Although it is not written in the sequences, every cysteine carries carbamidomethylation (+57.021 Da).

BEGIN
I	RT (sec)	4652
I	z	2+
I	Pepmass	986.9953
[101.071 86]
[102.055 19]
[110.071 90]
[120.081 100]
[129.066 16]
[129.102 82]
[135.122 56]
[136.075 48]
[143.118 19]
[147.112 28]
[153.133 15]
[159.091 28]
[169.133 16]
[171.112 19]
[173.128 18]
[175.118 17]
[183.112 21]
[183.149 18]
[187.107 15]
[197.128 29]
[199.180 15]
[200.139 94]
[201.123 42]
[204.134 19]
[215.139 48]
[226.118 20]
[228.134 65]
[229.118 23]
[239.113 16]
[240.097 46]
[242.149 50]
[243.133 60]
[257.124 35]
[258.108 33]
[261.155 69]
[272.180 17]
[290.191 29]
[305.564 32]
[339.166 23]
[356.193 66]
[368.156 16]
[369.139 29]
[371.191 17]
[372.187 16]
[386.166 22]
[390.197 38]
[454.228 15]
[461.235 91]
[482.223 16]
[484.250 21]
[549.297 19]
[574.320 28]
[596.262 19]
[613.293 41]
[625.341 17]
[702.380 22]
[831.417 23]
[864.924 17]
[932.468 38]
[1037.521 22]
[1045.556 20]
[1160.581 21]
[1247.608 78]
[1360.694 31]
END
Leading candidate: NLQQEISDLTEQIAEGGK
P(correct): 99%
Not ruled out: none found
Elemental formula: C82H137N23O33 | Theoretical neutral mass: 1971.9749 Da | Mass error: +0.6 ppm | Intensity explained: 54% | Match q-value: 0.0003 | Measured neutral mass: 1971.976 Da | Order not fixed by the main ion series: N1-L2
Peak identities:
- y1, 147.11
- y2, 204.13
- y3, 261.16
- y4, 390.20
- y5, 461.24
- y6, 574.32
- y7, 702.38
- y8, 831.42
- y9, 932.47
- y10, 1045.56
- y11, 1160.58
- y12, 1247.61
- y13, 1360.69
- b2, 228.13
- b3, 356.19
- b4, 484.25
- b5, 613.29
- y1-H2O, 129.10
- y2-NH3, 187.11
- y4-H2O, 372.19
- y16-NH3++, 864.92
- b3-NH3, 339.17
- b5-NH3, 596.26
- a2, 200.14
- int(AEG-H2O), 240.10
- int(AEG), 258.11
- int(QQE-H2O), 368.16
- int(QEI), 371.19
- int(QQE), 386.17
- immonium Q, 101.07
- immonium E, 102.06

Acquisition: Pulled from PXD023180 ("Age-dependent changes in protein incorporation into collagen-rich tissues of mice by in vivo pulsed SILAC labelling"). The sample was prepared from Mus musculus. Experimental condition: treatment: pulsed SILAC heavy lysine diet. Digestion of the proteins employed trypsin. The fragmentation method was HCD.